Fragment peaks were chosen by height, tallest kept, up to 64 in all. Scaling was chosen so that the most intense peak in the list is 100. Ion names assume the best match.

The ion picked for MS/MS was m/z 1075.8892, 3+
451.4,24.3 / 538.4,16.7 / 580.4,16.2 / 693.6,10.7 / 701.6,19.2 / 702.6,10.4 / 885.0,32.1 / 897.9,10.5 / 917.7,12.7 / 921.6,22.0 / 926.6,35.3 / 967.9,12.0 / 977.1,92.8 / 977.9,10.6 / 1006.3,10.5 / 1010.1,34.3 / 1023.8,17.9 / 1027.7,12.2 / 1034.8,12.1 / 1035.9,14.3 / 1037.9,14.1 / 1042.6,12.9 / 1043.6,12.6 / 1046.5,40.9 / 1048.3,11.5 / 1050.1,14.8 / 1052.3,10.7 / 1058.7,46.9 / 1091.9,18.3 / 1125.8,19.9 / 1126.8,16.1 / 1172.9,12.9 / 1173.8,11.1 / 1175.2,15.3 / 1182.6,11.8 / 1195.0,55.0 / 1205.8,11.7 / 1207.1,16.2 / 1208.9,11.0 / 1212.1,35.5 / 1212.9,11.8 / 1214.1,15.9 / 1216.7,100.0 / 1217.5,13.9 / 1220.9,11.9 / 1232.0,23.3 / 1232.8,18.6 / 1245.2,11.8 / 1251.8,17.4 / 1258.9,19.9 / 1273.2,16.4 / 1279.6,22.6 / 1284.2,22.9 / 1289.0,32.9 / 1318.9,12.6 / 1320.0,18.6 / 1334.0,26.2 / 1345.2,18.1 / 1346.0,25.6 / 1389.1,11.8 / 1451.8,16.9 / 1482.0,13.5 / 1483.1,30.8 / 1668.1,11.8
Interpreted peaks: y_1 +K[+304.2071] at 451.4; y_2 +S at 538.4; y_6 at 1042.6; b_6 at 1125.8; b_12^2+ at 897.9; b_17^2+ at 1232.0; b_6 M+1 at 1126.8
What it could be: {"[+304.2071]-MYEHLFPELVDDFQDYDLISK[+304.2071]": "probable"}
Modified residues: a TMTpro tag on the N-terminus and a TMTpro tag on K21; Monoisotopic mass: 3224.6237 Da; Mass error: +6.8 ppm; Share of listed intensity explained: 9%; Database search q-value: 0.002; Source protein: Cytosolic carboxypeptidase 1 (AGTPBP1, Q9UPW5); Species: Homo sapiens

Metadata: Taxonomy: Homo sapiens. The sample: strain: Ramos; material: cells. Digest: trypsin. Fragmentation: CID. Expect fragment mass errors of up to 0.5 m/z.